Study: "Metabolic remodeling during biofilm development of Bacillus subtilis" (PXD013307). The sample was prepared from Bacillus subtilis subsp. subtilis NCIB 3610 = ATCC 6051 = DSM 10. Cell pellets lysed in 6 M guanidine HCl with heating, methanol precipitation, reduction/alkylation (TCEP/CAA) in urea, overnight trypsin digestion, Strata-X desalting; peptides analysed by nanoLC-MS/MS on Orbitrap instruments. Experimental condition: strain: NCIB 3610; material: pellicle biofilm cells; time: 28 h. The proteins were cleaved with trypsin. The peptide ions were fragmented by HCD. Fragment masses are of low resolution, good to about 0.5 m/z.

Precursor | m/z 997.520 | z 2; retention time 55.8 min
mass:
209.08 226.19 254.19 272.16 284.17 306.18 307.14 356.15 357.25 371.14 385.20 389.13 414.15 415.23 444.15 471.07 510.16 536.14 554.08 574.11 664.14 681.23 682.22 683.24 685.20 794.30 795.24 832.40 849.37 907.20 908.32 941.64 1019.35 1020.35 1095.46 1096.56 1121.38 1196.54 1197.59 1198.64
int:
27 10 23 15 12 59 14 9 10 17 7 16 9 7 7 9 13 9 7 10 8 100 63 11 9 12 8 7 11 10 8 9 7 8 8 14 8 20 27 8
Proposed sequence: ISALGDQLTSTLIPYDMR
Est. probability: 99%
Cleavages seen: 8 of 17
Source protein: Probable xanthine dehydrogenase subunit A (pucA, O32147)
Protein positions: 63-80
Protein's organism: Bacillus subtilis
Fragment annotation: 681.23 = y5, 306.18 = y2, 254.19 = b3-H2O, 1196.54 = y10, 272.16 = b3, 794.30 = y6, 357.25 = a4, 414.15 = a5, 685.20 = b7, 1095.46 = y9, 664.14 = y5-NH3, 385.20 = b4